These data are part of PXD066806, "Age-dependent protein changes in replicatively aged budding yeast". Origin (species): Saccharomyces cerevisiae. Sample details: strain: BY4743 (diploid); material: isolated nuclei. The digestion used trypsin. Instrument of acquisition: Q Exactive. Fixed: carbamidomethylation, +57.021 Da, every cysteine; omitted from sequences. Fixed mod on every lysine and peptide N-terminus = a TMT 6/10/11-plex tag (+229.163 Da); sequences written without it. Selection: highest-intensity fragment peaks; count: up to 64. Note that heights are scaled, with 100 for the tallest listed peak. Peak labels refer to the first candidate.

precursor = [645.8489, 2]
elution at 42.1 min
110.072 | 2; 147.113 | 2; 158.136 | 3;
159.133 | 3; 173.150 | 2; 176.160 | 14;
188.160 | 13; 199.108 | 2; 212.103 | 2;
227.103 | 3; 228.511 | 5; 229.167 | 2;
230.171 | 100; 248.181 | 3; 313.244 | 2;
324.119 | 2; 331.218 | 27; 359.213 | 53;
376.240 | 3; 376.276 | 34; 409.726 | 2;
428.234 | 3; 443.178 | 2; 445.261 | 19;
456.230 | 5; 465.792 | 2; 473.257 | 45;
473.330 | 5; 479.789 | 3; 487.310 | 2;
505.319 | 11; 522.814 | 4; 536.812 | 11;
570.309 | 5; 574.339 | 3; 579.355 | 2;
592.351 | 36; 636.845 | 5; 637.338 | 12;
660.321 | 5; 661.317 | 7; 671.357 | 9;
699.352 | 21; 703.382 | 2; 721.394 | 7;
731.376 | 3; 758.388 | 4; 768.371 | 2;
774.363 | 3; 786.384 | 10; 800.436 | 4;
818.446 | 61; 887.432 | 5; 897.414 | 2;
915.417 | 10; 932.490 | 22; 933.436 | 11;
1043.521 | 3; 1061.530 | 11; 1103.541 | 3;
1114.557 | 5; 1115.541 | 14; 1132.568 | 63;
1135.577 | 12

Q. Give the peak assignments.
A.
* 376.276 = y1 +K
* 505.319 = y2 +E
* 592.351 = y3 +S
* 721.394 = y4 +E
* 818.446 = y5 +P
* 409.726 = y5²⁺
* 932.490 = y6 +N
* 359.213 = b1 +E
* 473.257 = b2 +N
* 570.309 = b3 +P
* 699.352 = b4 +E
* 786.384 = b5 +S
* 487.310 = y2-H2O
* 574.339 = y3-H2O
* 703.382 = y4-H2O
* 800.436 = y5-H2O
* 456.230 = b2-NH3
* 768.371 = b5-H2O
* 897.414 = b6-H2O
* 331.218 = a1
* 445.261 = a2
* 671.357 = a4
* 758.388 = a5
* 636.845 = precursor-H2O²⁺
* 637.338 = precursor-NH3²⁺
* 199.108 = int PE-CO
* 212.103 = int NP
* 227.103 = int PE
* 443.178 = int PESE
* 230.171 = whole tag

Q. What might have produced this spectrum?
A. ENPESEK - 99%

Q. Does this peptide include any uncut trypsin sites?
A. No.